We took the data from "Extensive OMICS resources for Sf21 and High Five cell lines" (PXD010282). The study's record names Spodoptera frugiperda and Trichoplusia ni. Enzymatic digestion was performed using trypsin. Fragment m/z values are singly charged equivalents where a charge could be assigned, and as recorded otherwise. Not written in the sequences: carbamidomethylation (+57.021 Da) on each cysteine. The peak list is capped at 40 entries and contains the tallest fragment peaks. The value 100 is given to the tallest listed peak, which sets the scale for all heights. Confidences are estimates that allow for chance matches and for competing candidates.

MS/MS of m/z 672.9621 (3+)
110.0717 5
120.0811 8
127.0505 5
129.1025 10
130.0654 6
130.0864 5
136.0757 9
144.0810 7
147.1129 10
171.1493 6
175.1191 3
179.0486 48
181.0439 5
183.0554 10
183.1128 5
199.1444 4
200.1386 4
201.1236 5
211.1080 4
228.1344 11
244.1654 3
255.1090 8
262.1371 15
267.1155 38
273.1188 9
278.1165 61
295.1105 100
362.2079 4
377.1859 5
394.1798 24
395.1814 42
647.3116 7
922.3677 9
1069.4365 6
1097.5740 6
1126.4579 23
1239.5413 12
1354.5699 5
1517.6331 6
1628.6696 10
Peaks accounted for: imm. F (120.08), b(2)-H2O (127.05), y(1)-H2O (129.10), y(1)-NH3 (130.09), imm. Y (136.08), y(1) (147.11), b(3)-H2O (255.11), y(2) (262.14), b(3) (273.12), y(5) (647.31), y(7) (922.37), y(8) (1069.44), y(9) (1126.46), y(10) (1239.54), y(11) (1354.57), y(12) (1517.63), y(13)-NH3 (1628.67)
Ranking:
1. GSQVQYDIGFCDNRDDK 99%
Modifications: only the fixed ones
Molecular formula: C83H125N25O32S
Monoisotopic mass: 2015.8643 Da
Error: +0.1 ppm
Share of listed intensity explained: 28%
Neutral mass: 2015.864 Da